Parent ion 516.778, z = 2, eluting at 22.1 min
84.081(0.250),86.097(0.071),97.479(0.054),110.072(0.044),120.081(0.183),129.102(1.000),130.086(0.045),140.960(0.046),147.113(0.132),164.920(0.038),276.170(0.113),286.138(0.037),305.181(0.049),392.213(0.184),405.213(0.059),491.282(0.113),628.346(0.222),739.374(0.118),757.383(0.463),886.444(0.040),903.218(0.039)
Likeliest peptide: FKEHVSGTK
Reliability: near certain, 99%
Mods: none; Theoretical neutral mass: 1031.5400 Da; Intensity explained: 91%; Backbone bonds with an ion: 6 of 8; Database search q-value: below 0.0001; Source protein: Eukaryotic translation initiation factor 3 subunit A (RPG1, P38249); Position in protein: 788-796; Precursor neutral mass: 1031.541 Da
Assigned peaks: imm(K-NH3) at 84.08, imm(H) at 110.07, imm(F) at 120.08, y1-H2O at 129.10, y1-NH3 at 130.09, y1 at 147.11, b2 at 276.17, y3 at 305.18, y4 at 392.21, b3 at 405.21, y5 at 491.28, y6 at 628.35, y7-H2O at 739.37, y7 at 757.38, b8 at 886.44

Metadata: The sample was prepared from Saccharomyces cerevisiae. Experimental condition: material: whole cell lysate, affinity pulldown eluate; medium: YPD; time: mid-exponential phase. Digestion enzyme: trypsin. Recorded on Q Exactive.